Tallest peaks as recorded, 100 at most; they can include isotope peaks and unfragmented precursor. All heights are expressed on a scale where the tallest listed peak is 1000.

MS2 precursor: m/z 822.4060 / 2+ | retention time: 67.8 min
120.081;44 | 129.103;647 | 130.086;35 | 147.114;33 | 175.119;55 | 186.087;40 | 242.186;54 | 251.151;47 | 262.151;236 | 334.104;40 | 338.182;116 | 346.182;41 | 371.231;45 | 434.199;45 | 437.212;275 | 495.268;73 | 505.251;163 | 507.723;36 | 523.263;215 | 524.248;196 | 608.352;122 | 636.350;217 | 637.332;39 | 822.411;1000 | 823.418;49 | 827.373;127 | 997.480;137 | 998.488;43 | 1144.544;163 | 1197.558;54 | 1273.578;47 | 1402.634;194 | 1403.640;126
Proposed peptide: IKEEFGIYMVGDSR 0.99
Modified residues: none
Formula: C73H114N18O23S
Precursor error: -3.1 ppm
Matched intensity: 49%
Protein match: Aromatic-amino-acid aminotransferase (tyrB, P95468)
Species: Paracoccus denitrificans
Neutral mass: 1642.797 Da
Identified fragments:
  120.081 imm. F
  175.119 y1
  242.186 b2
  262.151 y2
  371.231 b3
  434.199 y4
  822.411 p^2
  827.373 y7
  997.480 y9
  998.488 y9 isotope
  1144.544 y10
  1273.578 y11
  1402.634 y12
  1403.640 y12 isotope

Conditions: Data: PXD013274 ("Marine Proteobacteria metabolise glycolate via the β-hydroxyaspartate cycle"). Sample origin: Paracoccus denitrificans PD1222. The sample: strain: PD1222; material: cells; time: mid-exponential phase; extract: SDS lysate, tryptic peptides (SP3). Cleavage enzyme: trypsin. The experiment used Q Exactive as its mass spectrometer.